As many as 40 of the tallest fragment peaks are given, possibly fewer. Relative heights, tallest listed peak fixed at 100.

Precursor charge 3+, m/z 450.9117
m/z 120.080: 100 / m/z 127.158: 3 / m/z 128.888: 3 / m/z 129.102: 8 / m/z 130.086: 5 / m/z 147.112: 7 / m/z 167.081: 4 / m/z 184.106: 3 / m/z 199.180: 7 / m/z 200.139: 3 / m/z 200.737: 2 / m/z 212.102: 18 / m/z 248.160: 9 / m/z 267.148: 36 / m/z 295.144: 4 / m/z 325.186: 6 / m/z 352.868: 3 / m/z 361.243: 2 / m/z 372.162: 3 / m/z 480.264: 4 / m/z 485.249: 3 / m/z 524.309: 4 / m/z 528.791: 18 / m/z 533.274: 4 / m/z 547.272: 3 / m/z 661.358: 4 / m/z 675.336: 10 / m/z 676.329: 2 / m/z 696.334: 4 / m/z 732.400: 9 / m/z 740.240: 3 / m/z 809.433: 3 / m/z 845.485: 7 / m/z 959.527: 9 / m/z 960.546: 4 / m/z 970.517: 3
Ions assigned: 147.112 y1 | 248.160 y2 | 361.243 y3 | 524.309 y4 | 661.358 y5 | 732.400 y6 | 845.485 y7 | 959.527 y8 | 480.264 y8 2+ | 528.791 y9 2+ | 295.144 b2 | 129.102 y1-H2O | 130.086 y1-NH3 | 267.148 a2 | 184.106 int PN-CO | 212.102 int PN | 325.186 int PNL | 372.162 int AHY | 485.249 int LAHY | 120.080 immonium F
Interpretation: FFPNLAHYITK
Match probability: 99%
Modified residues: none; Elemental formula: C67H95N15O15; Monoisotopic mass: 1349.7132 Da; Matched intensity: 81%; Protein match: Guanyl-specific ribonuclease pgl-1 (pgl-1, Q9TZQ3); Position in protein: 18-28; Cleavage: one end was not made by the enzyme

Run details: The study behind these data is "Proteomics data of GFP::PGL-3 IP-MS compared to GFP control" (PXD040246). Sample organism: Caenorhabditis elegans. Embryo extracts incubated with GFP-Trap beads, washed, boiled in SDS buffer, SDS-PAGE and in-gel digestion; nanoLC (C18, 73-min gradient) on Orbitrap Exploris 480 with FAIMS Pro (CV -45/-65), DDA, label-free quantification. Sample conditions: material: embryos; treatment: heat stress (26 °C); extract: GFP-Trap immunoprecipitation. Proteins were subjected to digestion with trypsin. Fragment spectra were generated by HCD and measured on Orbitrap Exploris 480.